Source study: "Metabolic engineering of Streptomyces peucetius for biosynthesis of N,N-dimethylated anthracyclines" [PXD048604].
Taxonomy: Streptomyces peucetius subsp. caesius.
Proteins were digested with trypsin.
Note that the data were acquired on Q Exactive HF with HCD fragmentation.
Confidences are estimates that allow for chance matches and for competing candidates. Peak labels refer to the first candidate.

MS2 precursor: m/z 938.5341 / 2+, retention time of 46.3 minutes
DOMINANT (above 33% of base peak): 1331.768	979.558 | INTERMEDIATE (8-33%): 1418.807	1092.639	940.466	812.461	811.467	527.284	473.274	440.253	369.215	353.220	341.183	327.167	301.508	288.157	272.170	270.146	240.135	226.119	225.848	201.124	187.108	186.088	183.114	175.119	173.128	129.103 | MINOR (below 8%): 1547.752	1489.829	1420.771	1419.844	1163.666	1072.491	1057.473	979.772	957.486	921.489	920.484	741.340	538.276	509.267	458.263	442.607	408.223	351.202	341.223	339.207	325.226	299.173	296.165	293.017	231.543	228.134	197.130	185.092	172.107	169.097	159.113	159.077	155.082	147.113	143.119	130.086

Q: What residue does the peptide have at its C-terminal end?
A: Lysine (K).

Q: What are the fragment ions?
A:
y1 +K 147.113
y5 473.274
y8 +PQI 811.467
y10 +PA 979.558
y11 +L 1092.639
y12 +A 1163.666
y14 +PA 1331.768
y15 +S 1418.807
y16 +A 1489.829
b2 +SV 187.108
b3 +T 288.157
b5 +VA 458.263
y1-H2O 129.103
y1-NH3 130.086
y2-NH3 201.124
b2-H2O 169.097
b3-H2O 270.146
b4-H2O 369.215
b5-H2O 440.253
b6-H2O 527.284
a2 159.113
int GP 155.082
int AS 159.077
int SP 185.092
int PQ 226.119
int PAA 240.135
int ASPA 327.167
int PAAL 353.220

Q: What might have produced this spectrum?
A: SVTVASPAALPAPQITGPAK (99%)